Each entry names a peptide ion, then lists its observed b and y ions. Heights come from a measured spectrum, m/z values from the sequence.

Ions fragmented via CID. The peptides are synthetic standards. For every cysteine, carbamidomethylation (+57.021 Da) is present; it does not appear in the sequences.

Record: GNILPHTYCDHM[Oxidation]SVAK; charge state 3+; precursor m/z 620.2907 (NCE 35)
1) 285.156:180 [b3]
2) 344.676:30 [y6++]
3) 398.240:60 [b4]
4) 551.286:10 [y5]
5) 563.736:100 [y9++]
6) 614.260:50 [y10++]
7) 682.790:70 [y11++]
8) 688.345:20 [y6]
9) 728.311:10 [b12++]
10) 731.316:1000 [y12++]
11) 787.858:480 [y13++]
12) 844.400:110 [y14++]
13) 856.880:50 [b15++]
14) 1171.520:10 [b10]
15) 1227.513:10 [y10]

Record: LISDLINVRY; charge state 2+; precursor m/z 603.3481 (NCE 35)
1) 182.081:20 [y1]
2) 227.175:170 [b2]
3) 314.207:40 [b3]
4) 338.182:240 [y2]
5) 429.234:120 [b4]
6) 437.251:110 [y3]
7) 446.748:40 [y7++]
8) 490.264:80 [y8++]
9) 512.811:610 [b9++]
10) 542.318:270 [b5]
11) 546.806:30 [y9++]
12) 551.294:570 [y4]
13) 655.403:230 [b6]
14) 664.378:460 [y5]
15) 769.445:50 [b7]
16) 777.462:120 [y6]
17) 868.514:160 [b8]
18) 892.489:120 [y7]
19) 979.521:1000 [y8]
20) 1024.615:130 [b9]
21) 1092.605:10 [y9]

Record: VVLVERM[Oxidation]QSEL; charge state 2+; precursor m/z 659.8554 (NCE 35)
1) 199.144:60 [b2]
2) 261.145:60 [y2]
3) 312.228:180 [b3]
4) 348.177:100 [y3]
5) 348.724:10 [b6++]
6) 411.297:110 [b4]
7) 476.235:60 [y4]
8) 486.271:230 [b8++]
9) 504.245:30 [y8++]
10) 529.787:340 [b9++]
11) 540.339:80 [b5]
12) 560.787:490 [y9++]
13) 594.308:1000 [b10++]
14) 610.321:60 [y10++]
15) 623.271:80 [y5]
16) 696.440:100 [b6]
17) 779.372:180 [y6]
18) 843.476:160 [b7]
19) 908.414:390 [y7]
20) 971.534:480 [b8]
21) 1007.483:230 [y8]
22) 1058.566:330 [b9]
23) 1120.567:250 [y9]
24) 1187.609:60 [b10]

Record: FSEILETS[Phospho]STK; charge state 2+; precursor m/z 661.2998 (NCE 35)
1) 235.108:100 [b2]
2) 248.160:20 [y2]
3) 302.123:30 [y5++]
4) 335.193:70 [y3]
5) 364.150:200 [b3]
6) 366.644:20 [y6++]
7) 423.186:50 [y7++]
8) 477.234:290 [b4]
9) 502.191:190 [y4]
10) 544.250:80 [y9++]
11) 587.766:70 [y10++]
12) 590.318:340 [b5]
13) 603.239:1000 [y5]
14) 719.361:130 [b6]
15) 732.281:170 [y6]
16) 820.409:220 [b7]
17) 845.365:780 [y7]
18) 958.449:240 [y8]
19) 987.407:50 [b8]
20) 1074.439:20 [b9]
21) 1087.492:100 [y9]
22) 1174.524:60 [y10]
23) 1175.487:60 [b10]